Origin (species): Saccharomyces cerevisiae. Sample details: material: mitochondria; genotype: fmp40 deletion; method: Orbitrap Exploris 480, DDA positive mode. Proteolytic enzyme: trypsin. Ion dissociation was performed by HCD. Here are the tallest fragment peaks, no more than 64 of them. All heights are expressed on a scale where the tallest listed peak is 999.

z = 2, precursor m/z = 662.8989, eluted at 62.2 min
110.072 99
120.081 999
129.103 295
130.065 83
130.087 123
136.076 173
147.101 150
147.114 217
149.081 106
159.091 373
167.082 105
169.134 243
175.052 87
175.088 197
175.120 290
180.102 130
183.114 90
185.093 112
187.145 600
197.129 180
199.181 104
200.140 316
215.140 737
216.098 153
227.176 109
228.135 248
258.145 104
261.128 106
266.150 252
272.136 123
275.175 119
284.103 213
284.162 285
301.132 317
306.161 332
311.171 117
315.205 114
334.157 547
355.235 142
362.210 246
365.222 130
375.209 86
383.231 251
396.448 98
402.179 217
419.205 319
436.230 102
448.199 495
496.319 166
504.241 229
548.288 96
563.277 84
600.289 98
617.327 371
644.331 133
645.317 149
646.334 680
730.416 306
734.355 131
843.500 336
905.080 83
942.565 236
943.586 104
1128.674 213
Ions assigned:
y1-H2O+ 129.10
y1-NH3+ 130.09
y1+ 147.11
a2+ 169.13
b2+ 197.13
y2-NH3+ 258.15
b3-H2O+ 266.15
y2+ 275.18
b3+ 284.16
a4+ 355.24
b4-H2O+ 365.22
b4+ 383.23
internal PSVVL 496.32
y4+ 504.24
y5+ 617.33
y6+ 730.42
y7+ 843.50
y8+ 942.57
y10+ 1128.67
Proposed sequence: VPSVVLLLNDQK - 0.99
Modifications: none
Cleavages seen: 9 of 11
Protein match: Cytochrome B translational activator CBS2 (CBS2, P14905)
Species: Saccharomyces cerevisiae
Measured neutral mass: 1323.783 Da
Stretches of unproven order: V1-P2, N9-D10